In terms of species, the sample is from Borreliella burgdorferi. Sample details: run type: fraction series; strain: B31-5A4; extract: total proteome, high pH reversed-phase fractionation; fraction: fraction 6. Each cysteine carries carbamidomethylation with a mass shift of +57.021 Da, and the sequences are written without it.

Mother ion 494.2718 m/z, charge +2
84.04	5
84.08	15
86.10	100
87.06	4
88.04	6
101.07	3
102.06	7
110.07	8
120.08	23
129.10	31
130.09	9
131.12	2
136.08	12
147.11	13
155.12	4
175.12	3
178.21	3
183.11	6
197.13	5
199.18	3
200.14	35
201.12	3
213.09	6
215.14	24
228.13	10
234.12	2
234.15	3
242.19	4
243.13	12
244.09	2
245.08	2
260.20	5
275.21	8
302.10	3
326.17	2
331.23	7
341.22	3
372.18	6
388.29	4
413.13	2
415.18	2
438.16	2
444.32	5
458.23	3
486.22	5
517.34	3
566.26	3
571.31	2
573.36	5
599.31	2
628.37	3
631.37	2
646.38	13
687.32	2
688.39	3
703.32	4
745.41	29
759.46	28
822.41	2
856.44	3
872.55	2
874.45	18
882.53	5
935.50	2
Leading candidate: IEGN(+0.98)EIALK (confidence 0.99)
PTMs: deamidation on N4
Monoisotopic mass: 986.5284 Da
Precursor mass error: +0.6 ppm
Explained intensity: 55%
Bond coverage: 8 of 8
Measured neutral mass: 986.529 Da
Stretches of unproven order: none
Assignments: 147.11 is y1; 260.20 is y2; 331.23 is y3; 444.32 is y4; 573.36 is y5; 688.39 is y6; 745.41 is y7; 874.45 is y8; 243.13 is b2; 415.18 is b4; 129.10 is y1-H2O; 130.09 is y1-NH3; 242.19 is y2-H2O; 856.44 is y8-H2O; 215.14 is a2; 245.08 is N(+0.98)E internal; 302.10 is EGN(+0.98) internal; 84.04 is imm E-H2O; 84.08 is imm K-NH3; 86.10 is imm L/I; 102.06 is imm E